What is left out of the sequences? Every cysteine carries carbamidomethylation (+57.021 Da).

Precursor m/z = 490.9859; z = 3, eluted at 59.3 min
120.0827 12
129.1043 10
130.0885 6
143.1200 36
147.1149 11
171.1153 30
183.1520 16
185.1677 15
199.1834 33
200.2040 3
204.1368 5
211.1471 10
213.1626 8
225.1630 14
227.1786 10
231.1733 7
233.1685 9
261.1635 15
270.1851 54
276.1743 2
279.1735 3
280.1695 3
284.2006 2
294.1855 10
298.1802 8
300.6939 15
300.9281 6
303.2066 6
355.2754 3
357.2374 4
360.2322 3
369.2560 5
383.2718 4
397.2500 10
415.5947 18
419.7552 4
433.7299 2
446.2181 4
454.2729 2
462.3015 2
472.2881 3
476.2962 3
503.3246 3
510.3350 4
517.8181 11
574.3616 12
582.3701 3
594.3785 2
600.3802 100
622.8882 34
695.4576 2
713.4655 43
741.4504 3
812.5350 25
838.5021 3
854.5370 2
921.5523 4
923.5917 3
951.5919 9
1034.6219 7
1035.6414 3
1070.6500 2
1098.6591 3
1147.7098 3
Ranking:
1) LLPLLNRPFIFK (0.99)
Calculated mass: 1469.9122 Da
Intensity explained: 26%
Bonds covered: 6 of 11
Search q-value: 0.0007
Residues whose order the peaks leave open: L5-F9
Assignments:
120.08  immonium F
129.10  y1-H2O
130.09  y1-NH3
147.11  y1
199.18  a2
204.14  y3++
227.18  b2
276.17  y2-H2O
294.19  y2
415.59  y10+++
517.82  y8++
574.36  y9++
594.38  int(PLLNR)
622.89  y10++
1034.62  y8
1147.71  y9

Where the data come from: Recorded for this sample: material: bacterial cells; medium: meat simulation medium; time: exponential growth phase. Proteins were proteolysed with trypsin. Acquisition details: instrument Q Exactive HF-X, fragmentation HCD.